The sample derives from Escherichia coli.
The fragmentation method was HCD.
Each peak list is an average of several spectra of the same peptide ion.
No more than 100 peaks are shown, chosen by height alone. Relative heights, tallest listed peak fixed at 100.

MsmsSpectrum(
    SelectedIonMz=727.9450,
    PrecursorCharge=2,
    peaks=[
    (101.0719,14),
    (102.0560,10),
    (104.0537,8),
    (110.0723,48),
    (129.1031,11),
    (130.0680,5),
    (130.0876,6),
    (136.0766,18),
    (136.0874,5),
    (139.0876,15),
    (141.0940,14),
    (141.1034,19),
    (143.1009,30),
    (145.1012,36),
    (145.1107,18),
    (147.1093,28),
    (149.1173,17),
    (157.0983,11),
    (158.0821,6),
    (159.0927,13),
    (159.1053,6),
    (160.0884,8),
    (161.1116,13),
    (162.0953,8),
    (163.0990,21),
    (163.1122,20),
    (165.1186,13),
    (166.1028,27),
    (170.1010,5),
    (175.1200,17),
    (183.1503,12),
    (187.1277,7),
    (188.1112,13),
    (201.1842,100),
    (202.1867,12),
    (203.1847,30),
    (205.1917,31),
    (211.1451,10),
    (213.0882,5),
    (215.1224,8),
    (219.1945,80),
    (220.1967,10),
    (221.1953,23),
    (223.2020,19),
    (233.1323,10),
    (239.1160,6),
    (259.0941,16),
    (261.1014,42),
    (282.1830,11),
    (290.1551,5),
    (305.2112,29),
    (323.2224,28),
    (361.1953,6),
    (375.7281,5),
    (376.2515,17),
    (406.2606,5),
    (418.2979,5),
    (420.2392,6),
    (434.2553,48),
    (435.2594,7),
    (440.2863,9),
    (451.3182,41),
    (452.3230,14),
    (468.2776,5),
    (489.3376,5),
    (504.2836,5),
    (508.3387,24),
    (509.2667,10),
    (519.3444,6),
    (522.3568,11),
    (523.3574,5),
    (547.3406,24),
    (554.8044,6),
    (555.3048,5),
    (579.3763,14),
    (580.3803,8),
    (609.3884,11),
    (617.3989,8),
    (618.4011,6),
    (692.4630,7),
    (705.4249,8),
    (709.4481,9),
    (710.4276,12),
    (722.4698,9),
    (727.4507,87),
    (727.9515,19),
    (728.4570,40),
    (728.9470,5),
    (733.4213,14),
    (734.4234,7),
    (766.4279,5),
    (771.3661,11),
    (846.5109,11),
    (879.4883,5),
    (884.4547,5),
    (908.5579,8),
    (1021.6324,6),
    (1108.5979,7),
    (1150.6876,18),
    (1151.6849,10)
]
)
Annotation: 102.0560: immonium E, 159.0927: immonium W, 305.2112: whole tag, 406.2606: a_1, 434.2553: b_1, 435.2594: b_1 iso1, 451.3182: y_1, 452.3230: y_1 iso1, 508.3387: y_2, 519.3444: a_2, 547.3406: b_2, 609.3884: y_3, 705.4249: a_3, 722.4698: y_4, 727.9515: precursor(2+), 733.4213: b_3, 734.4234: b_3 iso1, 846.5109: b_4, 908.5579: y_5, 1021.6324: y_6
Leading candidate: (itraq8)-ELWLTGK(itraq8)
How sure: firm, 99%
Mods: an iTRAQ 8-plex tag on the N-terminus and an iTRAQ 8-plex tag on K7
Elemental formula: C54[13C]14H111N15[15N]2O17
Explained intensity: 20%
Backbone bonds with an ion: 6 of 6